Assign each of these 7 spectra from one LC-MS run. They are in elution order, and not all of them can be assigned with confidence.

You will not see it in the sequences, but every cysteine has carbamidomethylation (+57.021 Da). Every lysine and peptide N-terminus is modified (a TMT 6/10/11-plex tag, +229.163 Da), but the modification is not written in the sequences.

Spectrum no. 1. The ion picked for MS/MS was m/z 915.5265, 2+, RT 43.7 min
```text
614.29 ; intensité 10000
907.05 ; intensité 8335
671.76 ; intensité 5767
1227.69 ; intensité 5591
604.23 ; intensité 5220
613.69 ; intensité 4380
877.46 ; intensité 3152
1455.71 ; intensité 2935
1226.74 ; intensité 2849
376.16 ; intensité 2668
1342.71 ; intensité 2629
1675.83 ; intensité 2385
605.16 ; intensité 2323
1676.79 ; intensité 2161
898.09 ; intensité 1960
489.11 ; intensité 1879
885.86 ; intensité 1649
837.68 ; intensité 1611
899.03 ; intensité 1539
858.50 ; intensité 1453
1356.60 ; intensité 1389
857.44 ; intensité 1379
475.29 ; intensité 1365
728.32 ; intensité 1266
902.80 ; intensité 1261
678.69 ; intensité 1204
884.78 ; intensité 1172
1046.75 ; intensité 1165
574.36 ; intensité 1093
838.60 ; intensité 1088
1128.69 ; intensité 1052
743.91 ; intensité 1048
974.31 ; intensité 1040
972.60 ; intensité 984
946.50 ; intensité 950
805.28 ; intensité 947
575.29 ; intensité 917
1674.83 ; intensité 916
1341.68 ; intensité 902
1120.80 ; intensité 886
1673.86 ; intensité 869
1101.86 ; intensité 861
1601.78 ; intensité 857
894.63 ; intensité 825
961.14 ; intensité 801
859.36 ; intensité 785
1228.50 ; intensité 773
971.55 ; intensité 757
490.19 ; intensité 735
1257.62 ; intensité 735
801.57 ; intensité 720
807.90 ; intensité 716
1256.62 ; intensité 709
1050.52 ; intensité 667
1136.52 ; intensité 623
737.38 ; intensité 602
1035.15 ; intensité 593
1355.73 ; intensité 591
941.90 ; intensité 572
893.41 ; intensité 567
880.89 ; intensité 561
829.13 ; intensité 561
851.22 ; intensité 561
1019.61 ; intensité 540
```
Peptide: SGDDVRNPSVVVK [0.99]
Mass error: -1.5 ppm
Observed mass: 1829.038 Da
Peak assignments:
ion	m/z
y1	376.16
y2	475.29
y3	574.36
y6	857.44
y7	971.55
y9	1226.74
y9^2+	614.29
y10	1341.68
y10^2+	671.76
b3	489.11
b4	604.23
b6	859.36
b10	1256.62
b11	1355.73
b3 M+1	490.19
b4 M+1	605.16

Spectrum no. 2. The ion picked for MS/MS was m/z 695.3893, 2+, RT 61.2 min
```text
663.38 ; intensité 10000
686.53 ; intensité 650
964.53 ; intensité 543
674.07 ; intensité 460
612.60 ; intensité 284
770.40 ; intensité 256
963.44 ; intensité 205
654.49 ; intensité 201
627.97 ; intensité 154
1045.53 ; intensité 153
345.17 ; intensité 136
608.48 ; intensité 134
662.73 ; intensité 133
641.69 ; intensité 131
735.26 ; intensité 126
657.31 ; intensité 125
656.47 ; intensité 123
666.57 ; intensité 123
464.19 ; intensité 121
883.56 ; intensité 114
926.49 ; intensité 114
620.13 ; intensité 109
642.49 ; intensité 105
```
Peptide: DQALILM[Oxidation]NAR [0.90]
Mass error: -0.6 ppm
Observed mass: 1388.764 Da
Peak assignments:
ion	m/z
b1	345.17
b5	770.40
precursor-H2O^2+	686.53

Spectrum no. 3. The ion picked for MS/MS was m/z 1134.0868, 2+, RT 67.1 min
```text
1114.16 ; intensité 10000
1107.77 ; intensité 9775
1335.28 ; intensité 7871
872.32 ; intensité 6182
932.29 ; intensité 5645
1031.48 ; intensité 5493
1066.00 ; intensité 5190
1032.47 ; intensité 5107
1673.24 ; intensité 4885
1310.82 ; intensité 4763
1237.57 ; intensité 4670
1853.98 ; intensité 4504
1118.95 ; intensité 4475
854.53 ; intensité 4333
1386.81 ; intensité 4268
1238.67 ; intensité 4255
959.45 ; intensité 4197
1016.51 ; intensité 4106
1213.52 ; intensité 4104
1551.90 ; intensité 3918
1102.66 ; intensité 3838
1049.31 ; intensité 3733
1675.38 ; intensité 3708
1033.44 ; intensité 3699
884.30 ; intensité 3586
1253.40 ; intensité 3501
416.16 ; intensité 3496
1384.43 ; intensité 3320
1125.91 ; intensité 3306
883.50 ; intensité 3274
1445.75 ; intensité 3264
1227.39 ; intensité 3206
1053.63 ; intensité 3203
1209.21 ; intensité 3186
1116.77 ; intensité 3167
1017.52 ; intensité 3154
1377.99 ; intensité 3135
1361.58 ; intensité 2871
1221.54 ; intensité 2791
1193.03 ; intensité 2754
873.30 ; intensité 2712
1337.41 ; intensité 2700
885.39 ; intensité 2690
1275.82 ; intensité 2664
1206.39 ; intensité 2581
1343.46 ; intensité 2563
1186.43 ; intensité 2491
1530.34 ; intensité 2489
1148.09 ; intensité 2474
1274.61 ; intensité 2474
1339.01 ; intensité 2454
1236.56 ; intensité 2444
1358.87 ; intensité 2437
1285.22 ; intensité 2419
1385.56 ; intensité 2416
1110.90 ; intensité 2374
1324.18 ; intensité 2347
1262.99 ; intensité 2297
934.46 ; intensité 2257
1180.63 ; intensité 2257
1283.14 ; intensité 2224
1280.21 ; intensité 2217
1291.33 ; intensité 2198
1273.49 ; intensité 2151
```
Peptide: GDECQLVGPAQPSHWK [0.60]
Observed mass: 2266.159 Da
Peak assignments:
ion	m/z
y5	883.50
y9	1236.56
b6	932.29
b7	1031.48
b11	1384.43
b11 M+1	1385.56

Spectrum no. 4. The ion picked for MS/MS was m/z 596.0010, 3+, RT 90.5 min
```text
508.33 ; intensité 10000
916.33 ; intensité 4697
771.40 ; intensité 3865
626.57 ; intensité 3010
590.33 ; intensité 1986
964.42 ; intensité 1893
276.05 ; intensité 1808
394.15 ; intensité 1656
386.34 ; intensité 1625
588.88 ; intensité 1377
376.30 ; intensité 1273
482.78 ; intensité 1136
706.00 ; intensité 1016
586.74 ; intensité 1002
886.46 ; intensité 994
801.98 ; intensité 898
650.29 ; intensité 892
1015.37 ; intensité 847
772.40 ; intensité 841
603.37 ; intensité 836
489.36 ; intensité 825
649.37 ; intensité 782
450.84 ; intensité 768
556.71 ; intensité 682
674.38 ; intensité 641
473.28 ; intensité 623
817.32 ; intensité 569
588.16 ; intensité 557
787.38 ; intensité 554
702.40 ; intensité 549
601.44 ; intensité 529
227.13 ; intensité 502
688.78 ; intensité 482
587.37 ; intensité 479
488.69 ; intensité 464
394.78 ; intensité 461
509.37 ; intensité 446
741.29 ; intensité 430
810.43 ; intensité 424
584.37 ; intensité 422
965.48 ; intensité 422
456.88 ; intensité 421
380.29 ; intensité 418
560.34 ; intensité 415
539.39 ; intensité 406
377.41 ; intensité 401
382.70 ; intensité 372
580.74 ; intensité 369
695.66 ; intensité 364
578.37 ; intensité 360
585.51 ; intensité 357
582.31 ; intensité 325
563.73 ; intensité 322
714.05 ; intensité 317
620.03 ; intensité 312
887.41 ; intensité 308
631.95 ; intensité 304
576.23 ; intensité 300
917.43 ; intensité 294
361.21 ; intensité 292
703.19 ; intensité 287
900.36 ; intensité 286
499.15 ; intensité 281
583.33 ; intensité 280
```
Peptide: EGSFHLDPANLK [0.99]
Mass error: -0.8 ppm
Observed mass: 1784.981 Da
Peak assignments:
ion	m/z
y1	376.30
y2	489.36
y3	603.37
y4	674.38
y5	771.40
y5^2+	386.34
y6	886.46
b4	650.29
b5	787.38
b5^2+	394.15
b6	900.36
b6^2+	450.84
b7	1015.37
b7^2+	508.33
b8^2+	556.71
b10^2+	649.37
b11^2+	706.00
precursor-H2O^3+	590.33
y1 M+1	377.41
y5 M+1	772.40
y6 M+1	887.41

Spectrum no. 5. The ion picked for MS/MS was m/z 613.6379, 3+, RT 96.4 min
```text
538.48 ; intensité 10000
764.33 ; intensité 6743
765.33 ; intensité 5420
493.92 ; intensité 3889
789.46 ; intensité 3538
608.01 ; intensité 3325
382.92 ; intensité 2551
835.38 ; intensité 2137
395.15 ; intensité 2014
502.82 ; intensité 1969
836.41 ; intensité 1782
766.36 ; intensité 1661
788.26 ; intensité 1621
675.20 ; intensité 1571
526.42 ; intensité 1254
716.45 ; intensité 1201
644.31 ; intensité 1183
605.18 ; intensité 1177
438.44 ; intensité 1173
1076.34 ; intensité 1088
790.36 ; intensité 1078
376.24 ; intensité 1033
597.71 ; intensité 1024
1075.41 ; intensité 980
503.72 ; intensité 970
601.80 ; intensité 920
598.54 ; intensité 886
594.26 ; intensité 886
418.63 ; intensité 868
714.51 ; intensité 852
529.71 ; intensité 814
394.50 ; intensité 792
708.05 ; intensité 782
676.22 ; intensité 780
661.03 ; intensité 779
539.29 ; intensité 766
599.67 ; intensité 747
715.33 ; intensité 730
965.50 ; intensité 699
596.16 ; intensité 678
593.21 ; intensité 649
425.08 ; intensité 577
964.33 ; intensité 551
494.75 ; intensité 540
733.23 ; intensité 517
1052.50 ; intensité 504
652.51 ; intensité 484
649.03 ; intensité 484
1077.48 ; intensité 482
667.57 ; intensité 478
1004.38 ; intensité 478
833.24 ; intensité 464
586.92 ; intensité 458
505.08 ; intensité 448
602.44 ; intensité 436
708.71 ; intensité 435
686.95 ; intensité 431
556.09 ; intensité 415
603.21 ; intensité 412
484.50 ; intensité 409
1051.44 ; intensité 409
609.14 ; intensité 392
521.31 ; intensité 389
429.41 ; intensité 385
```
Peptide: MCPGLSEAPELYSR [0.99]
Mass error: +0.7 ppm
Observed mass: 1837.892 Da
Peak assignments:
ion	m/z
y3	425.08
y6	764.33
y6^2+	382.92
y7	835.38
y7^2+	418.63
y8	964.33
y9	1051.44
y9^2+	526.42
b4	675.20
b5	788.26
b7	1004.38
b7^2+	502.82
b8	1075.41
b8^2+	538.48
b12^2+	789.46
b7-H2O^2+	493.92
b4 M+1	676.22

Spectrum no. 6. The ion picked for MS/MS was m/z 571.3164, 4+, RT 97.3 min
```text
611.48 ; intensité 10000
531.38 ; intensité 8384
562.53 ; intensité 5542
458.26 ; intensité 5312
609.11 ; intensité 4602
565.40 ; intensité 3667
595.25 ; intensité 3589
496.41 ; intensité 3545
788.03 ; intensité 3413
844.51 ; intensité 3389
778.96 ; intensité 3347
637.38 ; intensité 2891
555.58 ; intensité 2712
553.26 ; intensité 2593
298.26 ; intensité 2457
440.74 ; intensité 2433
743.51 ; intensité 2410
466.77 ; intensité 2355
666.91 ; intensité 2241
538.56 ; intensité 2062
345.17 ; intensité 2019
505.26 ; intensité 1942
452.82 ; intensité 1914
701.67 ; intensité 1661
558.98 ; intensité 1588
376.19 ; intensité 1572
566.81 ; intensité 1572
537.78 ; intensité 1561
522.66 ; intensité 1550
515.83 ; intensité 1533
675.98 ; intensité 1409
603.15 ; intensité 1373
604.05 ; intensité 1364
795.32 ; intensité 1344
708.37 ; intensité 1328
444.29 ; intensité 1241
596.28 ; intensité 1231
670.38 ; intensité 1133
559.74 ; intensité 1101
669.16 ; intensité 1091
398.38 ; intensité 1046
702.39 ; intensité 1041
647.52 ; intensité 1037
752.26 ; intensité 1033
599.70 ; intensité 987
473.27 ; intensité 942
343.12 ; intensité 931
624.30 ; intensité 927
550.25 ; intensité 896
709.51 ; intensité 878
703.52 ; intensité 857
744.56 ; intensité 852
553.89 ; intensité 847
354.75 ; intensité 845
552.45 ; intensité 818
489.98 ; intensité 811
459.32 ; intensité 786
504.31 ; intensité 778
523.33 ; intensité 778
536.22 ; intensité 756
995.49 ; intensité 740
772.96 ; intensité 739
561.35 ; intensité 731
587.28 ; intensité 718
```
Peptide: IPLANGHEPDETALHLAVR [0.99]
Mass error: -0.7 ppm
Observed mass: 2281.236 Da
Peak assignments:
ion	m/z
y3	345.17
y4	458.26
y5	595.25
y5^2+	298.26
y6	708.37
y9^2+	505.26
y10^2+	562.53
y11^2+	611.48
y12^2+	675.98
y14^2+	772.96
y14^3+	515.83
b1	343.12
b3	553.26
b4	624.30
b6	795.32
b7^2+	466.77
b8^2+	531.38
b10^2+	637.38
b12^2+	752.26
b13^2+	788.03
b14^2+	844.51
b15^3+	609.11
b12-H2O^2+	743.51
b13-H2O^2+	778.96
y15^3+ or y10-H2O^2+	553.89
y4 M+1	459.32
y5 M+1	596.28

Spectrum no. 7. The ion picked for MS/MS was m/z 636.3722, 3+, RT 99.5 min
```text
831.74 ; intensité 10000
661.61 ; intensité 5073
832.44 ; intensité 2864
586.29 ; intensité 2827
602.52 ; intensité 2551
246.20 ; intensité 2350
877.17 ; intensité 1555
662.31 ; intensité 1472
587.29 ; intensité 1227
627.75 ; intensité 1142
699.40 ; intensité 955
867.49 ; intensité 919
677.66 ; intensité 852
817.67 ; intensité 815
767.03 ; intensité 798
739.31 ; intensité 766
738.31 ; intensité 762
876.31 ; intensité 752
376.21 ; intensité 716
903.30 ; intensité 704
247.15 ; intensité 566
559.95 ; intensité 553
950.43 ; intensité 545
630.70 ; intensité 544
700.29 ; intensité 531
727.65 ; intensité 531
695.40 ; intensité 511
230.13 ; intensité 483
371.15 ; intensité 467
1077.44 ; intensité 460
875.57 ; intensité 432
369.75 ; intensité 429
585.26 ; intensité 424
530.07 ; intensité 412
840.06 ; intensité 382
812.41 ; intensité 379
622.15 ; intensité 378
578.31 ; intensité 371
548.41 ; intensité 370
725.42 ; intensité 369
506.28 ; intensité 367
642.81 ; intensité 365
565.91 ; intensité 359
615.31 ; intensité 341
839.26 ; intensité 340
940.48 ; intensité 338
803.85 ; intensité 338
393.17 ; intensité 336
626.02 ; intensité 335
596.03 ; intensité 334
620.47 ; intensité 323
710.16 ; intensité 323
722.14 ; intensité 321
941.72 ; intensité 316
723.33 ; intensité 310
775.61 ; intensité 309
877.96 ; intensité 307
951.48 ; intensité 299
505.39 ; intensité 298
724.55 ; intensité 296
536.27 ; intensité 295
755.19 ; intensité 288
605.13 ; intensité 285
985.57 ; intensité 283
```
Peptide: AVADLLQPERPLEAR [0.90]
Mass error: +5.7 ppm
Observed mass: 1906.095 Da
Peak assignments:
ion	m/z
y2	246.20
y5	585.26
y9^2+	548.41
y11^2+	661.61
b4	586.29
b5	699.40
b6	812.41
b7	940.48
b10^2+	662.31
b12^2+	767.03
b13^2+	831.74
b14^2+	867.49
b4 M+1	587.29
b5 M+1	700.29

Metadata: Sample: Homo sapiens. The study engineers an Fc-based transport vehicle binding CD98hc (SLC3A2) to carry antibodies across the blood-brain barrier, and characterises its kinetics and biodistribution in knock-in mice and cynomolgus monkeys. These runs are TMT-multiplexed proteomics of isolated brain vessels (capillaries), likely used to profile membrane transporter targets such as CD98hc at the blood-brain barrier. The runs are two TMT sets, each split into 8 high-pH fractions. Cleaved with trypsin. MS instrument: Orbitrap Fusion | fragmentation: CID. MS2 resolution: low (0.5 m/z tolerance).